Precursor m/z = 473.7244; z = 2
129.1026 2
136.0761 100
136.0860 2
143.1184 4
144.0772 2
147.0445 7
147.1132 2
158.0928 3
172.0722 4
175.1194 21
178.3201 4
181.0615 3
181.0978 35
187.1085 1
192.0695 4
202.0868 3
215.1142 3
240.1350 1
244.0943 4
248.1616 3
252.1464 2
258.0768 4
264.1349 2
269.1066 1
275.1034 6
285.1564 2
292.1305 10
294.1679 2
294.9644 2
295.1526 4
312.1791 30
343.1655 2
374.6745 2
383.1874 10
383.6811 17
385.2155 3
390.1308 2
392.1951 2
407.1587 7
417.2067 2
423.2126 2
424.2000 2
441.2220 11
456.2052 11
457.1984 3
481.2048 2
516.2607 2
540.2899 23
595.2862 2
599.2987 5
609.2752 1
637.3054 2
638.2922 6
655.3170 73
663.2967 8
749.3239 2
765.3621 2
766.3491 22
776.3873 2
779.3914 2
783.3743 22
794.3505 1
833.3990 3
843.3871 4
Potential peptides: {"YQDVEHR": 0.99}
Formula: C40H59N13O14
Monoisotopic mass: 945.4304 Da
Intensity explained: 73%
Bonds covered: 6 of 6
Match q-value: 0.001
Stretches of unproven order: none
Labelled peaks: 136.0761 imm Y; 655.3170 y5; 312.1791 y2; 540.2899 y4; 766.3491 y6-NH3; 783.3743 y6; 175.1194 y1; 383.6811 y6-NH3++; 441.2220 y3; 383.1874 y6-H2O++; 292.1305 b2; 407.1587 b3; 275.1034 b2-NH3; 638.2922 y5-NH3; 244.0943 int QD; 295.1526 y2-NH3; 158.0928 y1-NH3; 765.3621 y6-H2O; 424.2000 y3-NH3; 390.1308 b3-NH3; 423.2126 y3-H2O; 294.1679 y2-H2O; 481.2048 int DVEH; 637.3054 y5-H2O; 392.1951 y6++; 264.1349 a2

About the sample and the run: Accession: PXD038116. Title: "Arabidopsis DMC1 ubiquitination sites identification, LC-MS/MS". Sample details: organism: Arabidopsis thaliana; material: recombinant DMC1 protein purified from Escherichia coli; treatment: in vitro ubiquitination assay. Enzymatic digestion was performed using trypsin. The instrument was Orbitrap Fusion Lumos.